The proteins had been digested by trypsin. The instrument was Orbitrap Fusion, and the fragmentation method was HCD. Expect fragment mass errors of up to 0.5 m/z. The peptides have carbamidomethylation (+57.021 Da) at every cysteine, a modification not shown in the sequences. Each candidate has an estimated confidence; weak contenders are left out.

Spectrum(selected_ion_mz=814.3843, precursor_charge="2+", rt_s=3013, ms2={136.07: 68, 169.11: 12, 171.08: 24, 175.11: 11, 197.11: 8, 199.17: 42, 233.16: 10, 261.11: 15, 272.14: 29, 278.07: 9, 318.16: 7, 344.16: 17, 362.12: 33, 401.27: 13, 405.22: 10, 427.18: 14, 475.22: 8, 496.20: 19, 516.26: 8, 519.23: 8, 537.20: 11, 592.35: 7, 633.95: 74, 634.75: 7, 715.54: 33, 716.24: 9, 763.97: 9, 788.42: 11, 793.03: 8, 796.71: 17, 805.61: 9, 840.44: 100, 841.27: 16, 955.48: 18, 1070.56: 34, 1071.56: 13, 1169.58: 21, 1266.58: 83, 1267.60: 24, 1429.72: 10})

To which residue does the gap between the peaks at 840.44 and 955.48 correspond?
Spacing 115.04 -> aspartate (D), residue mass 115.03.

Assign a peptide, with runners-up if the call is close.
TPYPVDDPNIDEPR
Est. probability: 99%

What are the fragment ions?
840.44 y7+; 1266.58 y11+; 633.95 y11++; 136.07 imm. Y; 199.17 b2+; 1070.56 y9+; 715.54 y12++; 362.12 b3+; 272.14 y2+; 171.08 a2+; 1267.60 y11+ isotope; 1169.58 y10+; 955.48 y8+; 344.16 b3-H2O+; 841.27 y7+ isotope; 401.27 y3+; 1071.56 y9+ isotope; 175.11 y1+; 788.42 b7+; 1429.72 y12+; 763.97 y13++; 805.61 parent-H2O++; 516.26 y4+